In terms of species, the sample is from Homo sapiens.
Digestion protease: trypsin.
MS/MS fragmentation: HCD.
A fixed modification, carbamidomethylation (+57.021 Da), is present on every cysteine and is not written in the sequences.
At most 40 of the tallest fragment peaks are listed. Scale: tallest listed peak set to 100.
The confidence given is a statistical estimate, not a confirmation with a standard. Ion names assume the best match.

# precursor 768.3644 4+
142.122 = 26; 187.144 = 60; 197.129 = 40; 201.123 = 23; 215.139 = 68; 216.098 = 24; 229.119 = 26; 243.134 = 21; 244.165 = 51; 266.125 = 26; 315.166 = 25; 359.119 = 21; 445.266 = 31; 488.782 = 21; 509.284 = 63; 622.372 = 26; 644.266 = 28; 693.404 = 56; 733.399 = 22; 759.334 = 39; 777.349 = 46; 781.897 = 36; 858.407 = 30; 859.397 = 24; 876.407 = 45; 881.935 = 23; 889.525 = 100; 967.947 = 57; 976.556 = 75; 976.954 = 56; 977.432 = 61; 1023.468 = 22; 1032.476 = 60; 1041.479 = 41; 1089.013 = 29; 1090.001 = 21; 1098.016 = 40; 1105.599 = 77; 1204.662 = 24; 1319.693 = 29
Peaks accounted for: 244.165 is y2; 509.284 is y4; 622.372 is y5; 693.404 is y6; 889.525 is y8; 445.266 is y8^2; 976.556 is y9; 488.782 is y9^2; 1105.599 is y10; 1204.662 is y11; 1319.693 is y12; 781.897 is y14^2; 976.954 is y18^2; 1041.479 is y19^2; 1098.016 is y20^2; 215.139 is b2; 777.349 is b7; 876.407 is b8; 967.947 is y18-H2O^2; 1032.476 is y19-H2O^2; 1089.013 is y20-H2O^2; 197.129 is b2-H2O; 759.334 is b7-H2O; 858.407 is b8-H2O; 187.144 is a2; 201.123 is internal VE-CO; 216.098 is internal TN; 229.119 is internal VE; 243.134 is internal LE; 266.125 is internal HQ; 315.166 is internal TNV; 359.119 is internal DQD
Peptide candidates:
- LTESMTNVLEGDSMDQDVESPVAIHQPK (high)
Formula: C128H208N34O49S2; Matched intensity: 86%; Cleavages seen: 15 of 27; Measured neutral mass: 3069.428 Da; Order taken from the database: L1-T2, E3-N7, G11-M14, D15-Q16, P21-V22, H25-Q26, P27-K28